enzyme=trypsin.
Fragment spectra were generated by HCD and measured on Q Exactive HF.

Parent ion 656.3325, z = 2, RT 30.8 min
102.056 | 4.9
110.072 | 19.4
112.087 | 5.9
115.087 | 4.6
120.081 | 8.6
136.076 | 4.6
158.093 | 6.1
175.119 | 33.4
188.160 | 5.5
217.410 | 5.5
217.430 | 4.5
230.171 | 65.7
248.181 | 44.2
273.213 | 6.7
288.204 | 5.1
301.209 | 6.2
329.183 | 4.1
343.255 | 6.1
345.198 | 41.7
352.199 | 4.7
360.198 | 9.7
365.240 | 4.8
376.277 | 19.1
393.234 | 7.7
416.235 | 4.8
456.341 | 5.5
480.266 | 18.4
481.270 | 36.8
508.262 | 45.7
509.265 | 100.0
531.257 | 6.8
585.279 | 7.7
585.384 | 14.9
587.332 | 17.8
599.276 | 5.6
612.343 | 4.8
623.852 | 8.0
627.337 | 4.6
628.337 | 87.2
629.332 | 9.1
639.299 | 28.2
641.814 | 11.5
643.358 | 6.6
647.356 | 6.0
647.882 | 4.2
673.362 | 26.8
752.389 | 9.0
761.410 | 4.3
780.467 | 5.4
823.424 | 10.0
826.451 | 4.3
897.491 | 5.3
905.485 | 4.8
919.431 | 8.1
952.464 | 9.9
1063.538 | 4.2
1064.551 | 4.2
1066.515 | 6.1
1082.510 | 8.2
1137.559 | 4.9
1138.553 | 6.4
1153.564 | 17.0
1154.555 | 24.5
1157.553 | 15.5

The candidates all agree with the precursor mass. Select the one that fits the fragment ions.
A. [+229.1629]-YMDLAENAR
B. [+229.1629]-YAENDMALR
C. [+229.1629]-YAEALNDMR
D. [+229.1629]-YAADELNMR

Option A, [+229.1629]-YMDLAENAR.

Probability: 0.98
Explained peaks: 102.056 (Imm-E); 112.087 (Imm-R-17); 136.076 (Imm-Y); 158.093 (y1-17); 175.119 (y1); 230.171 (tag ion); 360.198 (y3); 365.240 (a1); 393.234 (b1); 639.299 (b3); 673.362 (y6); 752.389 (b4); 823.424 (b5); 919.431 (y8); 952.464 (b6); 1066.515 (b7); 1137.559 (b8); 1138.553 (b8 isotope)